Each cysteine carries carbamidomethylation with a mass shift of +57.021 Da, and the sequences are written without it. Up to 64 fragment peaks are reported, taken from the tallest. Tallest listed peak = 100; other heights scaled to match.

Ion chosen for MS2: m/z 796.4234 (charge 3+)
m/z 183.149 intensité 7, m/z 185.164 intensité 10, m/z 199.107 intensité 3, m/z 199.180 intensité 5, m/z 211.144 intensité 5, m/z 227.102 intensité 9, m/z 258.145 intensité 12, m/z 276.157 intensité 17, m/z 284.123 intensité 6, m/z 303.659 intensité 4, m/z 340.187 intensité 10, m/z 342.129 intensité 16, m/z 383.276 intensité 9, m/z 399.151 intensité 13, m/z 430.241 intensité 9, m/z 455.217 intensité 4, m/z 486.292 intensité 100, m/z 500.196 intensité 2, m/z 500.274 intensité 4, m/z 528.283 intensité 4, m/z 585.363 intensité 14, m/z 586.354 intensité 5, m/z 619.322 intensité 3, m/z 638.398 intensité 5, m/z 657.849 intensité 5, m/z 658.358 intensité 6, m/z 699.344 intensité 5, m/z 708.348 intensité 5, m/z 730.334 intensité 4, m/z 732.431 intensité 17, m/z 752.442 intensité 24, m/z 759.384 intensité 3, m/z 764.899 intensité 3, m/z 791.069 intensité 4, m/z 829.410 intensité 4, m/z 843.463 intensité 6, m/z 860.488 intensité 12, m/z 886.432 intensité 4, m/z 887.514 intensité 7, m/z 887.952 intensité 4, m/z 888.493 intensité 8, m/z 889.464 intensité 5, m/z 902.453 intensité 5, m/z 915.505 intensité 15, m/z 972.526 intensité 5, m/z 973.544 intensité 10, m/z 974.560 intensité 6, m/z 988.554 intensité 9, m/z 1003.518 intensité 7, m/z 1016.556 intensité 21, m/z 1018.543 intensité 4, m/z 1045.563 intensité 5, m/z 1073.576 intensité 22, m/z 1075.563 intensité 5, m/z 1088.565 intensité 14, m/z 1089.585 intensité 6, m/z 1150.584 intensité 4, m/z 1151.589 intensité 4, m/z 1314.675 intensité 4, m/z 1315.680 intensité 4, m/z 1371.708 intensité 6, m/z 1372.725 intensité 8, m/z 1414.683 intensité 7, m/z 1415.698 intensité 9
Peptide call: IIRPSANYTGPEDLQFVPIEK, near certain
Chemical formula: C109H171N27O33
Explained intensity: 71%
Fragment ions: 183.149 [int(PI-CO)]; 199.107 [int(PE-CO)]; 199.180 [a_2+]; 211.144 [int(PI)]; 227.102 [int(PE)]; 258.145 [y_2-H2O+]; 276.157 [y_2+]; 284.123 [int(GPE)]; 340.187 [int(PIE)]; 342.129 [int(PED)]; 383.276 [b_3+]; 399.151 [int(GPED)]; 455.217 [int(PEDL)]; 486.292 [y_4+]; 500.274 [b_9-NH3++]; 528.283 [b_10-H2O++]; 585.363 [y_5+]; 638.398 [b_6+]; 657.849 [y_11++]; 699.344 [b_13-NH3++]; 732.431 [y_6+]; 752.442 [b_7+]; 843.463 [y_7-NH3+]; 860.488 [y_7+]; 887.514 [a_8+]; 902.453 [y_16-NH3++]; 915.505 [b_8+]; 988.554 [a_9+]; 1016.556 [b_9+]; 1073.576 [b_10+]; 1371.708 [y_12+]; 1414.683 [b_13+]; 1415.698 [b_13+ iso1]

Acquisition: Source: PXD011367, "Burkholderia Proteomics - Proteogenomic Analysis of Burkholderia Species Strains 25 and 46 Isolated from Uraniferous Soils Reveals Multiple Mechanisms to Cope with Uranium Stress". This sample is of Burkholderia sp. H5.7(2011) origin. Sample details: strain: SRS-46; genome: SAMN08567954; material: cells; treatment: uranyl nitrate; dose: 1000 µM uranium; time: 1 day; medium: 4 M medium with 0.04% yeast extract. Digestion of the proteins employed trypsin. MS used: Q Exactive.